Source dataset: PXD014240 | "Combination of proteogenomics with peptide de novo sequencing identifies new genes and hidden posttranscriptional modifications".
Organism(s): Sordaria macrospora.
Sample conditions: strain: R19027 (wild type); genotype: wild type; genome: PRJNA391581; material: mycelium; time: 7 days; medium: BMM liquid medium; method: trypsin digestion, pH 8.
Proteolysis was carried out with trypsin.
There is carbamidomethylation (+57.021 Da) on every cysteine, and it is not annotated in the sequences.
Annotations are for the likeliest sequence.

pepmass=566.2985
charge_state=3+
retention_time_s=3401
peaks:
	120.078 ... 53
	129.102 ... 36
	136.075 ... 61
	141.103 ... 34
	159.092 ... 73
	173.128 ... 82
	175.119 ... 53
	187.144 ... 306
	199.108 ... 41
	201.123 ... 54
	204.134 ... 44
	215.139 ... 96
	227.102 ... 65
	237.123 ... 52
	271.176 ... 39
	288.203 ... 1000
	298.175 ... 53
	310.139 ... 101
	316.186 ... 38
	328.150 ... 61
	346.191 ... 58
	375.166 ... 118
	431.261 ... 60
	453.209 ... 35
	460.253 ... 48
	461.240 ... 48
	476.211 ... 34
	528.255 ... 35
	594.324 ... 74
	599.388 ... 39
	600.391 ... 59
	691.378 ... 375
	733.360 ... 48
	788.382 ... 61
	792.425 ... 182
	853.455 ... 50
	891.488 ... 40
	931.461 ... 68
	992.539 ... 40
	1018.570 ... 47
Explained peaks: 129.102 = y1-H2O, 136.075 = Imm-Y, 173.128 = internal TV-CO, 187.144 = a2, 199.108 = internal TP, 201.123 = internal TV, 204.134 = y2, 215.139 = b2, 227.102 = internal PE, 298.175 = b3-H2O, 310.139 = internal PET-H2O, 316.186 = b3, 328.150 = internal PET, 346.191 = y6 2+, 375.166 = internal PYN, 431.261 = y4, 461.240 = b4-H2O, 476.211 = internal TPYN, 594.324 = y5, 691.378 = y6, 733.360 = y13-NH3 2+, 788.382 = b7-H2O, 792.425 = y7, 891.488 = y8, 992.539 = y9
Candidates: {"TLTYPETVTPYNIGK": 0.99}
Share of listed intensity explained: 56%; Cleavages seen: 9 of 14; Source protein: DNA-directed RNA polymerase subunit (SMACR_05005, A0A8S9A4X7); Organism: Sordaria macrospora; Measured neutral mass: 1695.874 Da